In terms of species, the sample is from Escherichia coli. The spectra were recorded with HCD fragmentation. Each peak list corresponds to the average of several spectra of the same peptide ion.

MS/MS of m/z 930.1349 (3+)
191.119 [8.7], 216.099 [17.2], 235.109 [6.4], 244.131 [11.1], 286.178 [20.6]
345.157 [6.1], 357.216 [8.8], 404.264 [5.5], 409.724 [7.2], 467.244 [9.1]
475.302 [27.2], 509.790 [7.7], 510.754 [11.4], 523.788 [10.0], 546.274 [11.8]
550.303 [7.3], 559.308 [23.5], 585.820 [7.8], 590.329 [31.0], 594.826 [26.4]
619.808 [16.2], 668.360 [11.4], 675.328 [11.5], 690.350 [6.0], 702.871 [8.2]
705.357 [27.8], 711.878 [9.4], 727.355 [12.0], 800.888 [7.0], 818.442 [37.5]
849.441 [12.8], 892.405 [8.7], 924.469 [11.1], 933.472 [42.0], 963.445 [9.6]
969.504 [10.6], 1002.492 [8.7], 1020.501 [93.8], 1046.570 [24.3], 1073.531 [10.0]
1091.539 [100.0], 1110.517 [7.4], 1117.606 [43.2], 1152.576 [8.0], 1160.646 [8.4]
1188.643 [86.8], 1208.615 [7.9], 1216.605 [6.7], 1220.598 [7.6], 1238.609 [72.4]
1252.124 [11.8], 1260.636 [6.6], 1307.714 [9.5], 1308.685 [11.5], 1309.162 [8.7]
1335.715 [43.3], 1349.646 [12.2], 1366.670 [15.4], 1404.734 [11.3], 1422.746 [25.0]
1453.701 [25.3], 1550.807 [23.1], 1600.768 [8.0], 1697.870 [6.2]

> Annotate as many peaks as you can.
y3 404.26
y4 475.30
y5 590.33
y6 705.36
y7 818.44
y7^2 409.72
y9 1020.50
y9^2 510.75
y10 1091.54
y10^2 546.27
y11 1238.61
y11^2 619.81
y12 1366.67
y13 1453.70
y13^2 727.36
y14 1600.77
y14^2 800.89
y20^2 1152.58
y21^2 1216.61
y22^2 1252.12
b3 286.18
b4 357.22
b8^2 467.24
b9 1046.57
b9^2 523.79
b10 1117.61
b10^2 559.31
b11 1188.64
b11^2 594.83
b12 1335.72
b12^2 668.36
b13 1422.75
b13^2 711.88
b14 1550.81
b15 1697.87
b15^2 849.44
y9-H2O 1002.49
y10-H2O 1073.53
y11-H2O 1220.60
y12-NH3 1349.65
y12-NH3^2 675.33
b10-H2O^2 550.30
b11-H2O^2 585.82
b13-H2O 1404.73
b13-H2O^2 702.87
a11 1160.65
a12 1307.71
parent-NH3^3 924.47
int. SQ 216.10
int. FS 235.11

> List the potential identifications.
TALAQYRELAAFSQFASDLDDATRK
Confidence: 99%

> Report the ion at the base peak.
The ion y10 gives the peak at m/z 1091.539; it corresponds to the last 10 residues (ASDLDDATRK), charge 1+.

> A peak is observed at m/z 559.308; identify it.
m/z 559.308 corresponds to b10^2, i.e. the first 10 residues (TALAQYRELA), charge 2+.